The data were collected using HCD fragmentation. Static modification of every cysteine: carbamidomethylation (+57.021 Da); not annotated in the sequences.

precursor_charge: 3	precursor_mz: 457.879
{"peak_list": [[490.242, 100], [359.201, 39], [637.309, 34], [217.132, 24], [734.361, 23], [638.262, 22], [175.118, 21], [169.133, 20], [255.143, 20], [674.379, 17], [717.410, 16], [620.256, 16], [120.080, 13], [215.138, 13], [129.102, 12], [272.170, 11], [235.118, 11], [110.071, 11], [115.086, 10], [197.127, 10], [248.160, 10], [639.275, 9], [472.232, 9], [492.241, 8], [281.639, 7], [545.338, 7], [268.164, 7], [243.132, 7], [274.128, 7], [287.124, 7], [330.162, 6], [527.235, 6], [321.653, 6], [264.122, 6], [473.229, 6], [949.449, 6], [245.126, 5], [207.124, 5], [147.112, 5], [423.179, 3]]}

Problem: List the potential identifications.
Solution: MGPHSQPFMSPR - 0.99

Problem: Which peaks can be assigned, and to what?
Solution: 490.242: y4; 359.201: y3; 637.309: y5; 217.132: internal PF-CO; 734.361: y6; 638.262: b6; 175.118: y1; 255.143: y2-NH3; 620.256: b6-H2O; 120.080: immonium F; 272.170: y2; 235.118: internal PH; 110.071: immonium H; 472.232: y4-H2O; 949.449: y8; 245.126: internal PF; 207.124: internal PH-CO; 423.179: b4

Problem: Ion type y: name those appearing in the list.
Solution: y1, y2, y3, y4, y5, y6 and y8.

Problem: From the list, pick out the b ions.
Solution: b4 and b6.

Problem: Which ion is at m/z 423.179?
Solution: The peak at m/z 423.179 is assigned to b4, which represents the first 4 residues (MGPH), charge 1+.

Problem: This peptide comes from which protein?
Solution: Single-stranded DNA-binding protein 3 (SSBP3, Q9BWW4), residues 144 to 155.